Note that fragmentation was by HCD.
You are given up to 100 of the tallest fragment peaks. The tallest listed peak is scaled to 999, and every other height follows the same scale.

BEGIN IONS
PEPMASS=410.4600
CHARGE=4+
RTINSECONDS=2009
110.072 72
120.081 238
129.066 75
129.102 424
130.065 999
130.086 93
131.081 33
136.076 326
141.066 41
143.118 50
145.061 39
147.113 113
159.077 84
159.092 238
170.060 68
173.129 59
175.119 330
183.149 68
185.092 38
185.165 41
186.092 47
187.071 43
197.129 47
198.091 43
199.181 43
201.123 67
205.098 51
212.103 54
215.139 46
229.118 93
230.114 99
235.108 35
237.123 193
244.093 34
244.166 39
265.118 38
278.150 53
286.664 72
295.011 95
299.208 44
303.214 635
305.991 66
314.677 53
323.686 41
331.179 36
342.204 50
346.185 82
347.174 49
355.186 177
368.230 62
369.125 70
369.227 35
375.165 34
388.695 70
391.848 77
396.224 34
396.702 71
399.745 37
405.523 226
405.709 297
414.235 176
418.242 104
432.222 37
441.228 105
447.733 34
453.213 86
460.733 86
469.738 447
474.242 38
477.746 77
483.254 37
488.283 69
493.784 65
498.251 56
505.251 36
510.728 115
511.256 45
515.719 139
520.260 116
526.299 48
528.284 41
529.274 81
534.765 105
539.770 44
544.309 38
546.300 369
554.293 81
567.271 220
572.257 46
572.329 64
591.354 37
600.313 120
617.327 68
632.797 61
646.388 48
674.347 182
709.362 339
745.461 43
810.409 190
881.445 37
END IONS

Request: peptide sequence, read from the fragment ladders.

The 4+ precursor at m/z 410.4600 corresponds to a neutral mass of 1637.811 Da.

y series, read from the C-terminus, starting from water plus a proton (19.018):
y1 175.119: +156.101 = R
y2 303.214: +128.095 = K
y3 418.242: +115.028 = D
y4 546.300: +128.058 = Q
y5 709.362: +163.062 = Y
y6 810.409: +101.047 = T
y7 881.445: +71.036 = A
Subtracting the last y ion from MH+: 757.37 = residues not identified by this step

b ladder from the N-terminus, baseline proton = 1.007:
b 299.208: +298.201 = residues not identified by this step
b 414.235: +115.027 = D
b 600.313: +186.078 = W

The complement of y 881.445 lies 158.07 from b 600.313: tentatively A + S, or G + T, order unknown

From these steps alone: [298.201]DW[158.07]ATYQDKR.

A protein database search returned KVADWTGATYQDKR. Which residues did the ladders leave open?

298.201 = KVA (calculated 298.200)
158.07 = TG (calculated 158.069)
Peptide mass: 1637.816 Da (calculated).

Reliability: 99%
Interpreted peaks:
m/z 303.214: y2
m/z 469.738: y8++
m/z 546.300: y4
m/z 709.362: y5
m/z 175.119: y1
m/z 136.076: imm Y
m/z 405.709: y6++
m/z 159.092: imm W
m/z 237.123: y5+++
m/z 810.409: y6
m/z 355.186: y5++
m/z 414.235: b4
m/z 600.313: b5
m/z 520.260: y9++
m/z 441.228: y7++
m/z 418.242: y3
m/z 230.114: int. TGA
m/z 460.733: y8-H2O++
m/z 159.077: int. TG
m/z 529.274: y4-NH3
m/z 129.066: int. GA
m/z 396.702: y6-H2O++
m/z 212.103: int. TGA-H2O
m/z 347.174: y9+++
m/z 511.256: y9-H2O++
m/z 299.208: b3
m/z 187.071: int. AD
m/z 528.284: y4-H2O
m/z 141.066: int. TG-H2O
m/z 265.118: int. TY
m/z 881.445: y7
m/z 432.222: y7-H2O++
m/z 244.093: int. QD
m/z 396.224: b4-H2O
m/z 131.081: int. TG-CO